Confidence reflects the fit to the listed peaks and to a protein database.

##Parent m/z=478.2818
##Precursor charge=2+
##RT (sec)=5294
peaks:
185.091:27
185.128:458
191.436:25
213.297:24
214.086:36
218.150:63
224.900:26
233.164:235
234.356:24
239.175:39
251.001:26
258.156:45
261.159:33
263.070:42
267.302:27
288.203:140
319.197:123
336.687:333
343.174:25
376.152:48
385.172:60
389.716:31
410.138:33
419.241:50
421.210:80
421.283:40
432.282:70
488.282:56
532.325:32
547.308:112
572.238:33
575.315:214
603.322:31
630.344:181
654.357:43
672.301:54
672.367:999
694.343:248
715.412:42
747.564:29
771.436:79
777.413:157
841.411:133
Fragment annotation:
m/z 672.367: y(6)
m/z 185.128: b(2)
m/z 336.687: y(6)^2+
m/z 575.315: y(5)
m/z 288.203: y(2)
m/z 771.436: y(7)
m/z 385.172: internal PSAE
m/z 488.282: y(4)
m/z 654.357: y(6)-H2O
m/z 185.091: internal PS
Sequence: LAVPSAELR
Confidence: secure, 99%
Close rivals: -
Matched intensity: 52%
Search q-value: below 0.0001
Protein: MOSC domain-containing protein (CT1334, Q8KCS9)
Protein positions: 18-26
Taxon: Chlorobaculum tepidum
Stretches of unproven order: L1-A2, A6-E7, L8-R9
Apparently also in the isolation window: LFM(ox)DITAK, charge 2, m/z 477.75; its peaks: y(2) 218.150, b(2) 261.159, y(3) 319.197, y(4) 432.282, y(5) 547.308, y(6) 694.343, y(7) 841.411

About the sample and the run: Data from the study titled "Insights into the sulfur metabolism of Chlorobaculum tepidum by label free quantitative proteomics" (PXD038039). In terms of species, the sample is from Chlorobaculum tepidum TLS. The protease here was trypsin. Ions fragmented via HCD.